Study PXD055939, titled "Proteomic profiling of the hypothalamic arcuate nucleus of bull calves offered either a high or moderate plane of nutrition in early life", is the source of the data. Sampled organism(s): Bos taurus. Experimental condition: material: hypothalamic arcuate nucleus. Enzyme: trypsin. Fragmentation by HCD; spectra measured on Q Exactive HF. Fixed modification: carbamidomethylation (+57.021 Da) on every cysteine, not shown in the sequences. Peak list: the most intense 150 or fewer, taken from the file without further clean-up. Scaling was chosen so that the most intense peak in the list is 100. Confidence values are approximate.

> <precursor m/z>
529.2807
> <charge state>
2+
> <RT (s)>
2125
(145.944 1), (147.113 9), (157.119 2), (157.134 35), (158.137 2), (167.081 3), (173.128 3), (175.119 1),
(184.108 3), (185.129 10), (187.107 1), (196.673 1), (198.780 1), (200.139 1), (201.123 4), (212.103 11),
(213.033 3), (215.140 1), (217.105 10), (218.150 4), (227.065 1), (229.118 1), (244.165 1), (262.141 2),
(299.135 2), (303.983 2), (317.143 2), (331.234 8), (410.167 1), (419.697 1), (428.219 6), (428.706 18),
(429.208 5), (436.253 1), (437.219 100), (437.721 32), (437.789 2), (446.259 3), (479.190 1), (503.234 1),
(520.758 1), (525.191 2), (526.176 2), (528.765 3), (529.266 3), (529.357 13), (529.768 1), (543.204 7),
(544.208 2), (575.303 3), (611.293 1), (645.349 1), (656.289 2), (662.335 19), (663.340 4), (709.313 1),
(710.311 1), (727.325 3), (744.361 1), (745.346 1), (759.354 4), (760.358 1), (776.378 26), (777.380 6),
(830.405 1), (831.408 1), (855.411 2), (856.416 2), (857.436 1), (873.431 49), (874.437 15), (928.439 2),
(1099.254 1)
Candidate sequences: {"ALPNSEDLAK": "99%"}
PTMs: none
Molecular formula: C45H76N12O17
Calculated mass: 1056.5451 Da
Mass error: +1.6 ppm
Explained intensity: 81%
Observed mass: 1056.547 Da
Order taken from the database: A1-L2
Interpreted peaks: 437.219 = y(8)++, 873.431 = y(8), 157.134 = a(2), 437.721 = y(8)++ 13C, 776.378 = y(7), 662.335 = y(6), 428.706 = y(8)-NH3++, 874.437 = y(8) 13C, 212.103 = int(PN), 185.129 = b(2), 147.113 = y(1), 331.234 = y(3), 543.204 = int(PNSED), 777.380 = y(7) 13C, 429.208 = y(8)-NH3++ 13C, 759.354 = y(7)-NH3, 663.340 = y(6) 13C, 201.123 = y(2)-NH3, 218.150 = y(2), 727.325 = b(7), 184.108 = int(PN-CO), 446.259 = y(4), 575.303 = y(5), 299.135 = int(PNS), 158.137 = a(2) 13C, 656.289 = int(PNSEDL), 544.208 = int(PNSED) 13C, 760.358 = y(7)-NH3 13C, 229.118 = int(DL), 709.313 = b(7)-H2O, 200.139 = y(2)-H2O